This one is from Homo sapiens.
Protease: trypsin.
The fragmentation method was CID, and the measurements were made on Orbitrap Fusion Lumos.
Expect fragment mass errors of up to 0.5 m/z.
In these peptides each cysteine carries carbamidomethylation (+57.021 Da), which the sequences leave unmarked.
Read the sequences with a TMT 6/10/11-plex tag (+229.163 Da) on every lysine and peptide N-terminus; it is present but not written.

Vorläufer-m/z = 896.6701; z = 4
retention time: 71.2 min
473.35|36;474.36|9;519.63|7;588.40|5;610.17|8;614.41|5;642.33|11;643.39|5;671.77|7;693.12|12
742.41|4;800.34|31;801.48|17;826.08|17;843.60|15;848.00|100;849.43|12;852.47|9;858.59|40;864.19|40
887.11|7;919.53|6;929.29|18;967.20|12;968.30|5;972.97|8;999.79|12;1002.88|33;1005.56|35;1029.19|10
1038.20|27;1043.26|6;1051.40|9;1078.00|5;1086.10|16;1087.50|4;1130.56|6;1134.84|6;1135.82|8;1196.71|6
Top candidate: EPSVPASCAVSATYERS[+79.9663]PS[+79.9663]PAHLPDDPK (possible); EPSVPASCAVS[+79.9663]ATYERSPS[+79.9663]PAHLPDDPK (unlikely); EPSVPAS[+79.9663]CAVSATYERSPS[+79.9663]PAHLPDDPK (unlikely); EPSVPASCAVSAT[+79.9663]YERSPS[+79.9663]PAHLPDDPK (unlikely)
These differ only in where the modification sits.
Measured neutral mass: 3582.651 Da
Peak labels (best match):
y2+: 473.35
y2+ iso1: 474.36
y3+: 588.40
b4+: 642.33
b4+ iso1: 643.39
y5+: 800.34
y5+ iso1: 801.48
b22-H3PO4+++: 858.59
b25+++: 999.79
b17-H3PO4++: 1002.88
b19-H3PO4++: 1134.84
y17++: 1135.82